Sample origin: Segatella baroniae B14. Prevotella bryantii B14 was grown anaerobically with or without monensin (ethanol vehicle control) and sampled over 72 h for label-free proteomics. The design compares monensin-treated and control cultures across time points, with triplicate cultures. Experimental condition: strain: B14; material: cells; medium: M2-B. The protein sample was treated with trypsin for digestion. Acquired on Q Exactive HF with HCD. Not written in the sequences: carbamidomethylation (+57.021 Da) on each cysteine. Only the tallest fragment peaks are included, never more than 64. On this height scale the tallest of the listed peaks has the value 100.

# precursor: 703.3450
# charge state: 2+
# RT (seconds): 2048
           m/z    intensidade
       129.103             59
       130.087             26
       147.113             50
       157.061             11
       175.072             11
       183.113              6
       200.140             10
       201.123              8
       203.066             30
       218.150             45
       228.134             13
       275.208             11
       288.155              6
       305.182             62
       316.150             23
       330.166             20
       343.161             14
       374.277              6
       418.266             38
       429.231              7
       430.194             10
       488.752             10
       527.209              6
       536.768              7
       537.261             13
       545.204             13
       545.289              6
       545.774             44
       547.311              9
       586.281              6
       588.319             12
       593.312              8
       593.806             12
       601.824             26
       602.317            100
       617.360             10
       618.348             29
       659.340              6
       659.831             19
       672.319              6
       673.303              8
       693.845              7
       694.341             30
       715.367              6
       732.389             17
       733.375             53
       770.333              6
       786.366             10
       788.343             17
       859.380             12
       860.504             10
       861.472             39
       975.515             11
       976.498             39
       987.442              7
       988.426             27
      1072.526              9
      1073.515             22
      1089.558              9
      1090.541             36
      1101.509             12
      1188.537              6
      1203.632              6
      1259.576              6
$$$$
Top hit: SDLNDKDAQ(deam)LSAK - high, 99%
Mods: deamidation on Q9 | Monoisotopic mass: 1404.6733 Da | Mass error: +1.6 ppm | Intensity explained: 83% | Bonds covered: 12 of 12 | Source protein: Putative immunoreactive 43 kDa antigen PG32 (PBR_2501, D8DZE1) | Residues: 233-245 | Organism: Segatella baroniae | Observed mass: 1404.675 Da
Explained peaks: 602.317: y11^2, 305.182: y3, 129.103: y1-H2O, 733.375: y7, 147.113: y1, 218.150: y2, 545.774: y10^2, 976.498: y9, 861.472: y8, 418.266: y4, 1090.541: y10, 203.066: b2, 694.341: precursor-H2O^2, 618.348: y6, 988.426: b9, 130.087: y1-NH3, 316.150: b3, 1073.515: y10-NH3, 330.166: internal-Q(deam)LS, 659.831: y12^2, 788.343: b7, 343.161: internal-DLN, 537.261: y10-NH3^2, 228.134: internal-LN, 593.806: y11-NH3^2, 1101.509: b10, 859.380: b8, 175.072: a2, 200.140: y2-H2O, 430.194: b4, 488.752: y9^2, 1072.526: y10-H2O, 547.311: y5, 201.123: y2-NH3, 593.312: y11-H2O^2, 536.768: y10-H2O^2, 1188.537: b11, 1203.632: y11, 770.333: b7-H2O, 715.367: y7-H2O, 1259.576: b12, 527.209: b5-H2O, 288.155: a3